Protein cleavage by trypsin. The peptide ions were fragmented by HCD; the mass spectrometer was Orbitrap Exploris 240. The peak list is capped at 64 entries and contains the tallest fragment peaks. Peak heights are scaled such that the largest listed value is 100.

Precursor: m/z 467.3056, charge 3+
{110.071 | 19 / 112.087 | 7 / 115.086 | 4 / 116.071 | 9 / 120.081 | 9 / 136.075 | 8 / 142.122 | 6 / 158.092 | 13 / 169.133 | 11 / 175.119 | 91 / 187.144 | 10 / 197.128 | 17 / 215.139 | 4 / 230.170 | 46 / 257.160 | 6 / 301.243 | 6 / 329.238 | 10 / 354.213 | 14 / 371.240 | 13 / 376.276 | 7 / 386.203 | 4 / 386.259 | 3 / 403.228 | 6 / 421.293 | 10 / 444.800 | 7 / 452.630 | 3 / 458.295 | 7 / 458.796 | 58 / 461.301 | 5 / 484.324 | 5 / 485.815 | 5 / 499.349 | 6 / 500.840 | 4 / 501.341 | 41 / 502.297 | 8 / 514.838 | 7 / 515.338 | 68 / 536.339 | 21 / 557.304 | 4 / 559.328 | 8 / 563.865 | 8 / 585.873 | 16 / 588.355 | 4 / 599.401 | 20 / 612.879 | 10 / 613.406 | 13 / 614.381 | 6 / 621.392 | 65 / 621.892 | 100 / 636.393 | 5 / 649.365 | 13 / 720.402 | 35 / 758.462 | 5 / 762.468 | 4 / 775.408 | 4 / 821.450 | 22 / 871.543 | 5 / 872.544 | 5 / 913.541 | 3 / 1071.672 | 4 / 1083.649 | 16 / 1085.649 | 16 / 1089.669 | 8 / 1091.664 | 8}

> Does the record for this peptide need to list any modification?
Reportable modification: yes; a TMT 6/10/11-plex tag on the N-terminus and a TMT 6/10/11-plex tag on K4.

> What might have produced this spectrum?
[TMT6plex]-VTEK[TMT6plex]IPVR (confidence 0.99)

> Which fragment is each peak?
175.119 y1
371.240 y3
484.324 y4
421.293 y5²⁺
485.815 y6²⁺
1071.672 y7
536.339 y7²⁺
329.238 b1
559.328 b3
458.796 b4²⁺
515.338 b5²⁺
563.865 b6²⁺
158.092 y1-NH3
257.160 y2-NH3
354.213 y3-NH3
301.243 a1
461.301 p-H2O³⁺
588.355 internal-TEK[TMT6plex]
112.087 immonium R-NH3
230.170 tag ion

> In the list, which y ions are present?
y1, y3, y4, y5, y6 and y7.